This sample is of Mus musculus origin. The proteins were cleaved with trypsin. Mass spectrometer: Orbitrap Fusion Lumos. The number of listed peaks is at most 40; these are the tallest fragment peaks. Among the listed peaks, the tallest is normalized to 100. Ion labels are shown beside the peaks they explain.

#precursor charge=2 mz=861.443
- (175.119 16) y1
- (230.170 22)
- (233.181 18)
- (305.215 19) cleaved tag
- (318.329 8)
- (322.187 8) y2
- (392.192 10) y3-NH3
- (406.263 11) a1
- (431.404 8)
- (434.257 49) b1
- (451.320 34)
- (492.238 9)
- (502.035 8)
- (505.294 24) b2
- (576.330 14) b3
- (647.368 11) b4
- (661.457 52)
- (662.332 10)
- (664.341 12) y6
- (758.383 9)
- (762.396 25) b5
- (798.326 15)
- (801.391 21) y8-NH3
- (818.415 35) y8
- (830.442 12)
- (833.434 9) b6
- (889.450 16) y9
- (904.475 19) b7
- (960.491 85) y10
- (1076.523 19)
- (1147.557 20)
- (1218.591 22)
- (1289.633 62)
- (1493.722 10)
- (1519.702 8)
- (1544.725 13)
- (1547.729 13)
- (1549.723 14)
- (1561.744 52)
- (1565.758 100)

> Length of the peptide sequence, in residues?
Length: 15 residues.

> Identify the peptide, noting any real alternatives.
[+304.2071]-EAAADAAPGPSASFR - 0.99

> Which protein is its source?
General transcription factor 3C polypeptide 4 (Gtf3c4, Q8BMQ2), residues 30 to 44.

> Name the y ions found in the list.
y1, y2, y6, y8, y9 and y10.